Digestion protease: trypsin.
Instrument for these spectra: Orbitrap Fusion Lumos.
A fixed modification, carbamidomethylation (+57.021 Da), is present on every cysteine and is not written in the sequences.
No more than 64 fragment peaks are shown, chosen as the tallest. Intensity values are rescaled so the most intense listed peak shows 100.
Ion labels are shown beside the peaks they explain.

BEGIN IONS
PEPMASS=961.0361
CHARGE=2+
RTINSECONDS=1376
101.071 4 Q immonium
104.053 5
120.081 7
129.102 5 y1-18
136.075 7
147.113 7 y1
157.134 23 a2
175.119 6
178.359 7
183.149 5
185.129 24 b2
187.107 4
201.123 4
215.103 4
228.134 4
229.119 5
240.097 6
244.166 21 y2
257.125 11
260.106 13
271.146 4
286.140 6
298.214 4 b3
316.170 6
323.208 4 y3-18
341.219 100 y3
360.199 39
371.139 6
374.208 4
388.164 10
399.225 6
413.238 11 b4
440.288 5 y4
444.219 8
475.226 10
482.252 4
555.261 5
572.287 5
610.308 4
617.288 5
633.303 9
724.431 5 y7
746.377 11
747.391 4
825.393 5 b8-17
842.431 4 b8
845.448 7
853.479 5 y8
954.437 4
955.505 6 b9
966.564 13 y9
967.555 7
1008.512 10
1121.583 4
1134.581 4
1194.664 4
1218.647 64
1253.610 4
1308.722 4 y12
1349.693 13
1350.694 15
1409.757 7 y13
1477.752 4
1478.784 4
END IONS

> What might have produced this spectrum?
{"ALLDVTDNIIEGQVVPPK": "99%"}

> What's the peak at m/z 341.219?
It is y3 at m/z 341.219: the last 3 residues (PPK), charge 1+.

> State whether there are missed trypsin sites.
Missed cleavages: none.